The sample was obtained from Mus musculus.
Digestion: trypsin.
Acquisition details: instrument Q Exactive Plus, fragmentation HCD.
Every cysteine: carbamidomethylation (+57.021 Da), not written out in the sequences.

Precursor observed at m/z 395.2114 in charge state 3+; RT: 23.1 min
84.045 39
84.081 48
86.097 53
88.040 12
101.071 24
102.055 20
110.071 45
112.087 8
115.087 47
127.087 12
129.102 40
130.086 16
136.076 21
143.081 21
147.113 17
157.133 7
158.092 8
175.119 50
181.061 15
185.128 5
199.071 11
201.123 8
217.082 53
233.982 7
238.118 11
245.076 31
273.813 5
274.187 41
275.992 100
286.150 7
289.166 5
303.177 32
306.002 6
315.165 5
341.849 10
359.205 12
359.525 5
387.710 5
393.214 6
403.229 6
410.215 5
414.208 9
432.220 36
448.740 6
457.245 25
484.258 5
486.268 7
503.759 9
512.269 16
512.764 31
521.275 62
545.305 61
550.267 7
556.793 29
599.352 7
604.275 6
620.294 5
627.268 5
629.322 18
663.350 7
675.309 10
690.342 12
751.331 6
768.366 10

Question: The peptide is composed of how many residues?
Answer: It contains 10 residues.

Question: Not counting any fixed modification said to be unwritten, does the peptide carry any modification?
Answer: Modifications to report: none.

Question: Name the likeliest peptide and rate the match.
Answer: AAQQRPEEVR (near certain, 99%)

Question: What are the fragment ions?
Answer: 175.119 -> y1, 274.187 -> y2, 403.229 -> y3, 629.322 -> y5, 315.165 -> y5(2+), 393.214 -> y6(2+), 457.245 -> y7(2+), 521.275 -> y8(2+), 556.793 -> y9(2+), 143.081 -> b2, 158.092 -> y1-NH3, 512.269 -> y8-H2O(2+), 512.764 -> y8-NH3(2+), 115.087 -> a2, 84.045 -> Imm-E-H2O, 101.071 -> Imm-Q, 102.055 -> Imm-E, 112.087 -> Imm-R-NH3

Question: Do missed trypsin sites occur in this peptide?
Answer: It has none.

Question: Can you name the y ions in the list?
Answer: y1, y2, y3, y5, y6, y7, y8 and y9.